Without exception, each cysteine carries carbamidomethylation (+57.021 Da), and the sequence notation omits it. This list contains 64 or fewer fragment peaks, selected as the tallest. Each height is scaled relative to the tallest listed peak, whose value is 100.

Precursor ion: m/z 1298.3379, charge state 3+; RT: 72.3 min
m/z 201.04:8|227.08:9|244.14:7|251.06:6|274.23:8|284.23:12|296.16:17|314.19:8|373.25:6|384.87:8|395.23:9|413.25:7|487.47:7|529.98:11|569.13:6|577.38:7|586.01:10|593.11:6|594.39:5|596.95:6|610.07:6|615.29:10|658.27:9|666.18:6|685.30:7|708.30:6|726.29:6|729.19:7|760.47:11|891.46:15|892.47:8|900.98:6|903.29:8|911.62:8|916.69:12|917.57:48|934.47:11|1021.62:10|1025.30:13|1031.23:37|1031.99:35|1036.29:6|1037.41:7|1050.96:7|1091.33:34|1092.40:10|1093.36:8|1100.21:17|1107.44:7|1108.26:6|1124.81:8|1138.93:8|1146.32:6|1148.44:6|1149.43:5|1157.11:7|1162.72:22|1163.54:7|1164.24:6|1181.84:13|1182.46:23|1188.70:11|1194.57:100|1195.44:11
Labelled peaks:
274.23: y2
373.25: y3
244.14: y4(2+)
615.29: y5
891.46: y7
1162.72: y10
1031.23: y19(2+)
201.04: b2
314.19: b3
726.29: b7
934.47: b9
1181.84: b22(2+)
296.16: b3-18
708.30: b7-18
892.47: y7 iso1
1163.54: y10 iso1
Assignment: LSLPESVAHTLGDYVLHPSVMDGALQAAEYLQNVVR
Conf.: high, 90%
Mods: none | Calculated mass: 3891.9829 Da | Precursor error: +2.3 ppm | Share of listed intensity explained: 24% | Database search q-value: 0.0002 | Observed mass: 3891.992 Da

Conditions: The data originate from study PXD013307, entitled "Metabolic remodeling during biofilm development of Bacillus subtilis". Organism(s): Bacillus subtilis subsp. subtilis NCIB 3610 = ATCC 6051 = DSM 10. Sample conditions: strain: NCIB 3610; material: pellicle biofilm cells; time: 28 h. Digestion enzyme: trypsin. MS2 fragmentation method: HCD. Fragment m/z values are accurate only to about 0.5.